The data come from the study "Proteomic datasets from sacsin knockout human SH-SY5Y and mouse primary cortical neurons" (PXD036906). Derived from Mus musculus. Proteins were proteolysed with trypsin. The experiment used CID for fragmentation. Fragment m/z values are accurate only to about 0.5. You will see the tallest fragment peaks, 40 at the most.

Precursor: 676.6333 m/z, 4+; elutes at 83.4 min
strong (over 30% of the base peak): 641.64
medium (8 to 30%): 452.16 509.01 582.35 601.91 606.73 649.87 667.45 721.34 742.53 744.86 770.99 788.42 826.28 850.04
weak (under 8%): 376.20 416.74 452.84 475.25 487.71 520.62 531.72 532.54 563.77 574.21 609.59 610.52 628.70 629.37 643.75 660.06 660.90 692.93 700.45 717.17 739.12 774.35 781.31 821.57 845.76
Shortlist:
1. [TMT6plex]-DSFTAVVITGVQPEHIQYLK[TMT6plex]	0.90
PTMs: a TMT 6/10/11-plex tag on the N-terminus and a TMT 6/10/11-plex tag on K20 | Elemental formula: C119[13C]8H201N27[15N]2O35 | Calculated monoisotopic mass: 2702.5049 Da | Share of listed intensity explained: 15% | Source protein: Structural maintenance of chromosomes flexible hinge domain-containing protein 1 (Smchd1, Q6P5D8) | Residues: 317-336 | Taxon: Mus musculus | Neutral mass: 2702.504 Da | Order not shown by the fragments: D1-I8, V11-L19
Labelled peaks: [(376.20, "y1"), (582.35, "b9²⁺"), (601.91, "b10-H2O²⁺"), (742.53, "y10²⁺"), (770.99, "y11²⁺"), (821.57, "y12²⁺")]